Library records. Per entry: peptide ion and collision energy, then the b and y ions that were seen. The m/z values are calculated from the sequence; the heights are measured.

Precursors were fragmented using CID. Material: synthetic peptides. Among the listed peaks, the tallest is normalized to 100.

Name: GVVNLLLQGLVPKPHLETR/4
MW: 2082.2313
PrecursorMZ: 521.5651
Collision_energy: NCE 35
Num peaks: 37
157.097 11 b2
175.119 1 y1
219.122 1 y5+++
256.166 14 b3
259.650 1 y4++
276.167 4 y2
294.171 1 y7+++
326.522 2 y8+++
328.180 1 y5++
359.545 43 y9+++
370.208 4 b4
376.706 1 y6++
397.240 2 y10+++
405.209 1 y3
458.933 23 y12+++
489.280 18 y8++
518.293 1 y4
534.323 100 y14+++
538.814 12 y9++
572.017 42 y15+++
595.356 3 y10++
596.377 9 b6
623.867 22 y11++
643.054 1 y17+++
676.077 1 y18+++
687.896 14 y12++
709.461 3 b7
744.438 9 y13++
752.405 2 y6
783.480 1 b15++
800.980 8 y14++
837.519 2 b8
857.522 3 y15++
894.541 1 b9
914.544 1 y16++
1007.625 6 b10
1106.693 1 b11

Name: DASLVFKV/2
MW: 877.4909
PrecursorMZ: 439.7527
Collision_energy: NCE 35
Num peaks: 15
187.071 19 b2
246.181 13 y2
274.103 12 b3
303.205 1 y5++
346.721 6 y6++
381.213 100 b7++
387.187 17 b4
393.250 37 y3
486.256 35 b5
492.318 50 y4
605.402 19 y5
633.324 27 b6
692.434 46 y6
761.419 61 b7
763.471 1 y7

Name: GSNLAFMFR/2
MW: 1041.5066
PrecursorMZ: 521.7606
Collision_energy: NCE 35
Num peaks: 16
175.119 9 y1
259.104 12 b3
322.187 21 y2
336.170 1 y5++
372.188 42 b4
443.225 57 b5
449.734 13 y7++
453.228 33 y3
493.250 14 y8++
590.293 21 b6
600.296 91 y4
671.333 100 y5
721.334 13 b7
784.417 10 y6
868.402 10 b8
898.460 2 y7

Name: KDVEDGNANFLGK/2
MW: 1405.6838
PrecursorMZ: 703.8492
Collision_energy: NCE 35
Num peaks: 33
204.134 6 y2
244.129 9 b2
317.218 15 y3
325.187 5 y6++
343.198 9 b3
382.208 1 y7++
415.188 1 b8++
464.287 14 y4
468.233 1 y9++
472.209 11 b9++
472.240 11 b4
532.754 1 y10++
545.744 13 b10++
578.330 16 y5
582.288 3 y11++
587.267 58 b5
602.286 2 b11++
630.796 3 b12++
639.802 7 y12++
644.289 3 b6
649.367 16 y6
758.332 5 b7
763.410 8 y7
820.431 100 y8
829.369 9 b8
935.458 58 y9
943.412 18 b9
1064.501 38 y10
1090.480 27 b10
1163.569 33 y11
1203.564 45 b11
1260.585 17 b12
1278.596 65 y12

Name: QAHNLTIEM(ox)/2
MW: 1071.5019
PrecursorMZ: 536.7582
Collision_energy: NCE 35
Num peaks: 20
166.053 29 y1
200.103 1 b2
226.106 1 b4++
295.096 73 y2
333.172 4 b6++
337.162 3 b3
389.714 9 b7++
408.180 41 y3
437.210 1 y7++
451.205 6 b4
454.235 20 b8++
509.228 36 y4
564.289 26 b5
622.312 5 y5
665.337 35 b6
736.355 6 y6
778.421 100 b7
873.413 3 y7
907.463 91 b8
944.451 1 y8

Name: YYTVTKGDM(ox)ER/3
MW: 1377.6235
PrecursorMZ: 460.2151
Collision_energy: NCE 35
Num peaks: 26
175.119 1 y1
226.102 1 y3++
283.616 1 y4++
304.162 1 y2
312.126 1 y5++
327.134 17 b2
376.174 1 y6++
378.700 1 b6++
407.211 1 b7++
426.698 6 y7++
428.182 5 b3
451.197 6 y3
464.724 1 b8++
476.232 7 y8++
526.756 100 y9++
538.242 1 b9++
566.224 1 y4
608.287 8 y10++
623.245 1 y5
628.298 1 b5
751.340 1 y6
756.393 1 b6
813.414 1 b7
852.388 1 y7
928.441 1 b8
951.456 1 y8

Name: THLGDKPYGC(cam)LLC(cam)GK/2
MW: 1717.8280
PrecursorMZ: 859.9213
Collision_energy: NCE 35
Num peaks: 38
239.114 1 b2
352.198 20 b3
364.165 13 y3
375.201 3 b7++
404.196 1 y7++
409.219 3 b4
456.732 3 b8++
477.249 6 y4
485.243 3 b9++
524.246 38 b5
534.254 1 y9++
565.258 1 b10++
590.333 6 y5
598.302 16 y10++
621.800 1 b11++
652.341 25 b6
678.342 13 b12++
684.326 3 y12++
740.868 50 y13++
749.394 6 b7
750.364 5 y6
758.358 9 b13++
786.869 7 b14++
807.385 20 y7
809.397 17 y14++
912.457 11 b8
969.479 3 b9
970.448 5 y8
1067.501 100 y9
1129.510 7 b10
1195.596 54 y10
1242.594 8 b11
1310.623 10 y11
1355.678 24 b12
1367.645 44 y12
1480.729 31 y13
1515.708 8 b13
1572.730 1 b14

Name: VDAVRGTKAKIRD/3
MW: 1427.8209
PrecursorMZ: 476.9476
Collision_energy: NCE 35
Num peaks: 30
215.103 10 b2
266.166 2 y4++
271.158 1 b5++
286.140 3 b3
290.146 2 y2
299.669 1 b6++
301.685 16 y5++
350.193 1 b7++
365.732 3 y6++
403.230 20 y3
414.240 3 b8++
416.256 6 y7++
449.759 13 b9++
513.806 12 b10++
522.817 5 y9++
531.325 18 y4
541.309 7 b5
570.348 1 b11++
572.352 14 y10++
598.331 1 b6
602.362 22 y5
607.870 60 y11++
648.399 5 b12++
665.383 100 y12++
699.378 8 b7
730.457 2 y6
827.473 9 b8
831.505 1 y7
888.526 1 y8
898.510 3 b9

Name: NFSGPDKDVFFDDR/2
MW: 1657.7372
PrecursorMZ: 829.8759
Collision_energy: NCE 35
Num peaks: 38
262.119 4 b2
290.146 39 y2
349.151 2 b3
373.677 1 b7++
405.173 4 y3
406.172 1 b4
431.190 1 b8++
457.206 1 y7++
480.725 1 b9++
503.225 1 b5
521.254 3 y8++
552.241 10 y4
554.259 1 b10++
578.767 1 y9++
618.252 4 b6
627.293 9 y10++
627.793 9 b11++
655.804 27 y11++
685.307 2 b12++
699.310 100 y5
699.320 100 y12++
742.820 1 b13++
746.347 3 b7
772.854 24 y13++
798.378 43 y6
861.374 15 b8
913.405 30 y7
960.442 8 b9
1041.500 22 y8
1107.510 5 b10
1156.527 3 y9
1253.580 19 y10
1254.579 12 b11
1310.601 18 y11
1369.606 44 b12
1397.633 15 y12
1484.633 14 b13
1544.702 1 y13

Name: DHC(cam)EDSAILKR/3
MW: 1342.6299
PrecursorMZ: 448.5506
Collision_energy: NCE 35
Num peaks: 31
175.119 6 y1
207.066 1 b3++
208.653 3 y3++
253.093 25 b2
265.195 12 y4++
271.587 1 b4++
300.713 5 y5++
303.214 11 y2
329.100 1 b5++
344.229 38 y6++
372.616 2 b6++
401.743 7 y7++
408.135 3 b7++
413.124 4 b3
416.298 35 y3
464.677 1 b8++
466.264 5 y8++
521.219 1 b9++
529.382 22 y4
542.166 4 b4
546.279 100 y9++
585.266 1 b10++
600.419 4 y5
614.809 1 y10++
657.193 16 b5
687.451 3 y6
744.225 5 b6
802.478 2 y7
815.262 12 b7
928.346 4 b8
1041.431 1 b9